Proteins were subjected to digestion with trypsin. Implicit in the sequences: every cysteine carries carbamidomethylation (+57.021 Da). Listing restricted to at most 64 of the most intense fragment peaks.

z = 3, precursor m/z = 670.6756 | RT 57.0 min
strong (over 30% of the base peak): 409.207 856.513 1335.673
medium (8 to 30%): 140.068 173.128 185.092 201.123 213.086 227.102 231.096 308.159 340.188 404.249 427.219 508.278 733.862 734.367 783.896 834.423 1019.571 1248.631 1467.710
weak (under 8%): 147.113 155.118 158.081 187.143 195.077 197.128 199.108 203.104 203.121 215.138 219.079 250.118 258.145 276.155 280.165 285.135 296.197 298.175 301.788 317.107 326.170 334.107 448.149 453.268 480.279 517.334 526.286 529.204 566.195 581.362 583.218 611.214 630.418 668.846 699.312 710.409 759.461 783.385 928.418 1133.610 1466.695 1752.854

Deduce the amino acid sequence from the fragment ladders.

For precursor m/z 670.6756 and charge 3+: neutral mass 2009.005 Da.

Reading the y ions from the C-terminus, with water plus a proton (19.018) as the start:
y1 147.113: +128.095 = K
y2 276.155: +129.042 = E
y3 404.249: +128.094 = K
y4 517.334: +113.085 = L/I
y5 630.418: +113.084 = L/I
y6 759.461: +129.043 = E
y7 856.513: +97.052 = P
y8 1019.571: +163.058 = Y
y9 1133.610: +114.039 = N
y10 1248.631: +115.021 = D
y11 1335.673: +87.042 = S
y12 1466.695: +131.022 = M
Interval from the last y ion to the full peptide (MH+): 543.32 = a gap that this step does not resolve

Together the steps give [543.32]MSDNYPELLKEK, with each open stretch written as its mass. I and L are not distinguished.

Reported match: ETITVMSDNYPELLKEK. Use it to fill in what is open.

543.32 = ETITV (calculated 543.290)
Peptide mass: 2009.003 Da (calculated).

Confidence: very high
Ions assigned: 147.113 = y1, 173.128 = internal-TV-CO, 187.143 = internal-TI-CO, 197.128 = internal-TI-H2O, 199.108 = internal-PE-CO, 201.123 = internal-TV, 203.104 = a2, 213.086 = b2-H2O, 215.138 = internal-TI, 219.079 = internal-MS, 227.102 = internal-PE, 231.096 = b2, 258.145 = y2-H2O, 276.155 = y2, 317.107 = internal-SDN, 326.170 = b3-H2O, 334.107 = internal-MSD, 340.188 = internal-PEL, 404.249 = y3, 427.219 = b4-H2O, 448.149 = internal-MSDN, 453.268 = internal-PELL, 517.334 = y4, 526.286 = b5-H2O, 581.362 = internal-PELLK, 630.418 = y5, 710.409 = internal-PELLKE, 733.862 = y12 2+, 759.461 = y6, 783.385 = y13 2+, 856.513 = y7, 1019.571 = y8, 1133.610 = y9, 1248.631 = y10, 1335.673 = y11, 1466.695 = y12